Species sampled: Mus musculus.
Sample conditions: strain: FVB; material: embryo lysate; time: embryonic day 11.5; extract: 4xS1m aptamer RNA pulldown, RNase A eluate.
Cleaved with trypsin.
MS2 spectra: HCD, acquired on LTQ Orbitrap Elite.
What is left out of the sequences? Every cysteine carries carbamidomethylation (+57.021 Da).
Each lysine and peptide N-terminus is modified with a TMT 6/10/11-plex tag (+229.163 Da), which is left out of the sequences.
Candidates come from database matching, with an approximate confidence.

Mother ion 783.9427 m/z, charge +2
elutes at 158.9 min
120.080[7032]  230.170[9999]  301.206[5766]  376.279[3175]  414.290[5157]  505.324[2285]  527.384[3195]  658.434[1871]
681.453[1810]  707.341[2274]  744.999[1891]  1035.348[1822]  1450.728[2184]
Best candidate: AIIMSMWEK
Probability correct: 0.99
Other possibilities: none in contention
Modifications: only the fixed ones; Formula: C66[13C]8H121N13[15N]2O17S2; Calculated monoisotopic mass: 1565.8715 Da; Precursor mass error: -0.4 ppm; Intensity explained: 65%; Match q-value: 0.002; Source protein: Hemoglobin subunit zeta (Hbz, P06467); Residues: 9-17; Observed mass: 1565.871 Da
Peak identities:
230.170,intact tag
301.206,b1
376.279,y1
414.290,b2
505.324,y2
527.384,b3
658.434,b4